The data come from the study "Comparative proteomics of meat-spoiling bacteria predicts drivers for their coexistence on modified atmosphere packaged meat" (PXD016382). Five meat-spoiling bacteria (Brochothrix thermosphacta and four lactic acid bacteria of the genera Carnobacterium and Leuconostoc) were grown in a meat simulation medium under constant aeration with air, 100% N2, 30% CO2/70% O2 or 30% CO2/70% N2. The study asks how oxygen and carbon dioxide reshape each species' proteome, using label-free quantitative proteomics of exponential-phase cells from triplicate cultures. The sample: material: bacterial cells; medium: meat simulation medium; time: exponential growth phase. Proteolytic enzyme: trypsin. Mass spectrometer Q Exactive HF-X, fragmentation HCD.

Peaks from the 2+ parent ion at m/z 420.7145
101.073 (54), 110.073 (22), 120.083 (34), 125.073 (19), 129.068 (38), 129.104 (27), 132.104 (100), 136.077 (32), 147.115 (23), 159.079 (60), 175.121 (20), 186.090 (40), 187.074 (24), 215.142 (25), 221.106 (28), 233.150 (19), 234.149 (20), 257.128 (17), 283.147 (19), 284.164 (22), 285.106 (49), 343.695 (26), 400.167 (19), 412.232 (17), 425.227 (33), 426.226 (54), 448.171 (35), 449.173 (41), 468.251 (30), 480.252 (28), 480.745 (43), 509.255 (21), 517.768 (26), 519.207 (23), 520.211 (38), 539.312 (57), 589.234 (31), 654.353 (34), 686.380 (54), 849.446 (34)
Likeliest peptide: DASVSFSK [confident, 98%]
Modifications: none | Chemical formula: C36H57N9O14 | Monoisotopic mass: 839.4025 Da | Mass error: +14.2 ppm | Matched intensity: 20% | Bonds covered: 5 of 7 | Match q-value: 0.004 | Observed mass: 839.414 Da
Explained peaks: y1 147.115; y2 234.149; y4 468.251; y5++ 284.164; y6 654.353; b2 187.074; y1-H2O 129.104; a2 159.079; immonium F 120.083